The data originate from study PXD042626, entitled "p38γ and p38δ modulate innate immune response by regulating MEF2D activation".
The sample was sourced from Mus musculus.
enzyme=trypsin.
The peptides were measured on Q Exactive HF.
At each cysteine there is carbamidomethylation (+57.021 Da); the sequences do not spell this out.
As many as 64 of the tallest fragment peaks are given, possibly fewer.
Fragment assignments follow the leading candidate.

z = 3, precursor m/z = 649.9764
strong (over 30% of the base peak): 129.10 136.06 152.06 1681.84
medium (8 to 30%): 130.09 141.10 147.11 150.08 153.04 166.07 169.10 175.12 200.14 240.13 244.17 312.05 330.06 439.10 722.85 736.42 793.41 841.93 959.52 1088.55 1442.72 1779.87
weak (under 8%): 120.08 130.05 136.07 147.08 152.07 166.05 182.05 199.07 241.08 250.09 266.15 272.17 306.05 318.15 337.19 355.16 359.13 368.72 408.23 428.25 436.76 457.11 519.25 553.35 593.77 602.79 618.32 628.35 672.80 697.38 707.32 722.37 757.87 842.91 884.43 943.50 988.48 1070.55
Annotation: 1681.84 -> y18-H3PO4, 1442.72 -> y15-H3PO4, 141.10 -> a2, 959.52 -> y10-H3PO4, 175.12 -> y1, 169.10 -> b2, 240.13 -> internal PAA, 736.42 -> y7, 355.16 -> internal PAAD, 368.72 -> y7²⁺, 988.48 -> b11, 337.19 -> b4, 266.15 -> b3, 408.23 -> b5
Possible peptides:
* APPAAPAADEPGS[Phospho]PGGPPRR - probable
Calculated mass: 1946.9000 Da
Precursor mass error: +3.8 ppm
Intensity explained: 30%
Bonds covered: 7 of 19
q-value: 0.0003
Protein's organism: Mus musculus
Stretches of unproven order: A1-P2, P6-P11, G12-S13, P14-R19